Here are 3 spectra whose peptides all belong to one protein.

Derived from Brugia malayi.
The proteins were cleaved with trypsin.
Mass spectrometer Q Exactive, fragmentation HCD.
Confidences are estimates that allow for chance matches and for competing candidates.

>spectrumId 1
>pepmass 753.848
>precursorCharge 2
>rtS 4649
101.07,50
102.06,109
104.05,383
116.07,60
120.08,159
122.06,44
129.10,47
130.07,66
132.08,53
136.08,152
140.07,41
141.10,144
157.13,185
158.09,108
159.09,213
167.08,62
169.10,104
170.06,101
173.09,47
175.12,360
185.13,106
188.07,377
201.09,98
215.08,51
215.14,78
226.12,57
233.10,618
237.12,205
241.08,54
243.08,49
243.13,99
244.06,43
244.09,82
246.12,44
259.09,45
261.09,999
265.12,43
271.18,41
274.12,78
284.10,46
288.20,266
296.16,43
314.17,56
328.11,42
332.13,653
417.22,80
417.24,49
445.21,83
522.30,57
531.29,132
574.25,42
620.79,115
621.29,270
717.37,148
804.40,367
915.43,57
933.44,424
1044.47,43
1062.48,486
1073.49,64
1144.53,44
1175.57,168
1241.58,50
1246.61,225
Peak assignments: y(1) at 175.12 | y(2) at 288.20 | y(3) at 417.24 | y(4) at 531.29 | y(5) at 717.37 | y(6) at 804.40 | y(7) at 933.44 | y(8) at 1062.48 | y(9) at 1175.57 | y(10) at 1246.61 | b(2) at 261.09 | b(3) at 332.13 | b(4) at 445.21 | b(5) at 574.25 | y(1)-17 at 158.09 | y(2)-17 at 271.18 | y(7)-18 at 915.43 | y(8)-18 at 1044.47 | b(2)-18 at 243.08 | a(2) at 233.10 | a(4) at 417.22 | int(AL-28) at 157.13 | int(EA-28) at 173.09 | int(AL) at 185.13 | int(EA) at 201.09 | int(LE-28) at 215.14 | int(EE-18) at 241.08 | int(LE) at 243.13 | int(NE) at 244.09 | int(SW-28) at 246.12 | int(EE) at 259.09 | int(SW) at 274.12 | int(EAL-18) at 296.16 | int(EAL) at 314.17 | imm(E) at 102.06 | imm(M) at 104.05 | imm(W) at 159.09
Candidate peptides:
1. MEALEESWNEIR, 99%

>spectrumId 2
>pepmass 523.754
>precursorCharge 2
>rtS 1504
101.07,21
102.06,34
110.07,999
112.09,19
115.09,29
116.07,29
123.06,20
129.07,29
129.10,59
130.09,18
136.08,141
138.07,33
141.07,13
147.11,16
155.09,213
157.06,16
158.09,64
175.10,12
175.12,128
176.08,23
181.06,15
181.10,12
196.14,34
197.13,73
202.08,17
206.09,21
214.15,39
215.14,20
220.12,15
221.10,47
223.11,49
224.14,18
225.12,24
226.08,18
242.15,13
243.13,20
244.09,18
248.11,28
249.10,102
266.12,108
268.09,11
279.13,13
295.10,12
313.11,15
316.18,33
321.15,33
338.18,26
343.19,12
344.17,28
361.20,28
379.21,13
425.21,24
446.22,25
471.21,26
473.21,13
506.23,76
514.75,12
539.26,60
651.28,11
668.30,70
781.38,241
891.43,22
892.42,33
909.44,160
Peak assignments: y(1) at 175.12 | y(2) at 338.18 | y(3) at 425.21 | y(4) at 539.26 | y(5) at 668.30 | y(6) at 781.38 | y(7) at 909.44 | b(2) at 266.12 | b(3) at 379.21 | y(1)-17 at 158.09 | y(2)-17 at 321.15 | y(5)-17 at 651.28 | y(7)-18 at 891.43 | y(7)-17 at 892.42 | y(7)-18^2 at 446.22 | b(2)-18 at 248.11 | b(2)-17 at 249.10 | b(3)-18 at 361.20 | precursor-18^2 at 514.75 | int(NS) at 202.08 | int(QL-28) at 214.15 | int(LE-28) at 215.14 | int(LE-18) at 225.12 | int(EN-18) at 226.08 | int(QL) at 242.15 | int(LE) at 243.13 | int(EN) at 244.09 | imm(Q) at 101.07 | imm(E) at 102.06 | imm(H) at 110.07 | imm(R-17) at 112.09 | imm(Y) at 136.08
Candidate peptides:
1. HQLENSYR, 99%

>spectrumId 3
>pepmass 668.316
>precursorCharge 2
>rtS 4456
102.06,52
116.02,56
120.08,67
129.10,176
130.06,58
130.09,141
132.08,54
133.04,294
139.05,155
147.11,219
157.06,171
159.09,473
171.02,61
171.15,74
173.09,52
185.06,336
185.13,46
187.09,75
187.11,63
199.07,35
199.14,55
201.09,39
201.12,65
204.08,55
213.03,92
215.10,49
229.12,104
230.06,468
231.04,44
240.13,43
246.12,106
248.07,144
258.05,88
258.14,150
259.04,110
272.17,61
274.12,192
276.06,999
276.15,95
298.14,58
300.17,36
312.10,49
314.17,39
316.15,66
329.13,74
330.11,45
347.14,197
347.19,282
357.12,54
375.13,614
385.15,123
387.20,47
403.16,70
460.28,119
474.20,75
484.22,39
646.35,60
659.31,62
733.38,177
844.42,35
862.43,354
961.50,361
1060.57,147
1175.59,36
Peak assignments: y(1) at 147.11 | y(2) at 276.15 | y(3) at 347.19 | y(4) at 460.28 | y(5) at 646.35 | y(6) at 733.38 | y(7) at 862.43 | y(8) at 961.50 | y(9) at 1060.57 | y(10) at 1175.59 | b(2) at 276.06 | b(3) at 375.13 | b(4) at 474.20 | y(1)-18 at 129.10 | y(1)-17 at 130.09 | y(2)-18 at 258.14 | y(7)-18 at 844.42 | b(2)-18 at 258.05 | b(3)-18 at 357.12 | a(1) at 133.04 | a(2) at 248.07 | a(3) at 347.14 | precursor-18^2 at 659.31 | int(VV-28) at 171.15 | int(AE-28) at 173.09 | int(IA) at 185.13 | int(DV-28) at 187.11 | int(VV) at 199.14 | int(AE) at 201.09 | int(VE-28) at 201.12 | int(DV) at 215.10 | int(VE) at 229.12 | int(SW-28) at 246.12 | int(WI-28) at 272.17 | int(SW) at 274.12 | int(VES-18) at 298.14 | int(WI) at 300.17 | int(DVV) at 314.17 | int(VES) at 316.15 | int(ESW-18) at 385.15 | int(SWI) at 387.20 | int(ESW) at 403.16 | imm(E) at 102.06 | imm(W) at 159.09
Candidate peptides:
1. C(cam)DVVESWIAEK, 99%

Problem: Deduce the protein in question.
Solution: BMA-SPC-1 (Bma-spc-1, A0A0H5S2L4).